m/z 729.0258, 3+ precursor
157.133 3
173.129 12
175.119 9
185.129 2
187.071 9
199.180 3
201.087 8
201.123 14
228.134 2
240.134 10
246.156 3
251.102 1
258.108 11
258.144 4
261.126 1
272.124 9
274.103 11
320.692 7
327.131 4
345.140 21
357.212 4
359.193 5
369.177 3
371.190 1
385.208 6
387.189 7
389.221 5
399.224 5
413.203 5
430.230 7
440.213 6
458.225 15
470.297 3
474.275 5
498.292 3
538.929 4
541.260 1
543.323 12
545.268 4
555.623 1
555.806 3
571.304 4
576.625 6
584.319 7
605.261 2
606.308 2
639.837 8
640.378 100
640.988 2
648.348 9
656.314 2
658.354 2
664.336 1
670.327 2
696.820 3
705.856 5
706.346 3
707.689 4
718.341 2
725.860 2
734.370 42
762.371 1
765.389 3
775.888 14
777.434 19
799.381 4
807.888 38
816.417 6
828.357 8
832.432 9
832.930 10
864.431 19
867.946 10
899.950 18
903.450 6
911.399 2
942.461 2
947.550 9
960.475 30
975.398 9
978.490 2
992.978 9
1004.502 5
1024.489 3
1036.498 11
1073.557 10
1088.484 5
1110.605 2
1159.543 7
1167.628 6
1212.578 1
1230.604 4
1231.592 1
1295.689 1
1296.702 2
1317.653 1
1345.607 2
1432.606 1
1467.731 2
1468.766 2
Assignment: ISGEALM(ox)GDQGYGLHPPTVAR
Assignment confidence: secure, 99%
Precursor mass error: -3.6 ppm
Explained intensity: 75%
Backbone bonds with an ion: 17 of 20
Source protein: Uridylate kinase (pyrH, A1B965)
Organism: Paracoccus denitrificans
Neutral mass: 2184.056 Da
What each peak is: 157.133 internal-AL-28 | 173.129 a2 | 175.119 y1 | 185.129 internal-AL | 187.071 internal-GE | 201.087 internal-EA | 201.123 b2 | 240.134 b3-18 | 246.156 y2 | 258.108 internal-GEA | 258.144 b3 | 261.126 internal-LM(ox) | 274.103 internal-SGE | 320.692 y6(2+) | 345.140 internal-SGEA | 359.193 a4 | 369.177 b4-18 | 371.190 internal-GEAL | 387.189 b4 | 389.221 y7(2+) | 430.230 a5 | 440.213 b5-18 | 458.225 b5 | 474.275 y9(2+) | 543.323 y5 | 555.806 y10(2+) | 571.304 b6 | 584.319 y11(2+) | 639.837 y12-17(2+) | 640.378 y6 | 648.348 y12(2+) | 705.856 y13(2+) | 718.341 b7 | 725.860 y14-17(2+) | 734.370 y14(2+) | 775.888 y15-64(2+) | 777.434 y7 | 799.381 y15-17(2+) | 807.888 y15(2+) | 832.432 y16-64(2+) | 832.930 y16-64(2+) isotope | 864.431 y16(2+) | 867.946 y17-64(2+) | 899.950 y17(2+) | 947.550 y9 | 992.978 y19(2+) | 1004.502 y20-64(2+) | 1036.498 y20(2+) | 1110.605 y10 | 1167.628 y11 | 1295.689 y12 | 1296.702 y12 isotope | 1467.731 y14

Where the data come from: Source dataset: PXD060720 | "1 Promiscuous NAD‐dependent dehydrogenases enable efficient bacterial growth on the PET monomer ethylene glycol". Species sampled: Paracoccus denitrificans SD1. Experimental condition: material: cells. Proteolysis: trypsin. Fragment spectra were generated by HCD and measured on Orbitrap Exploris 480.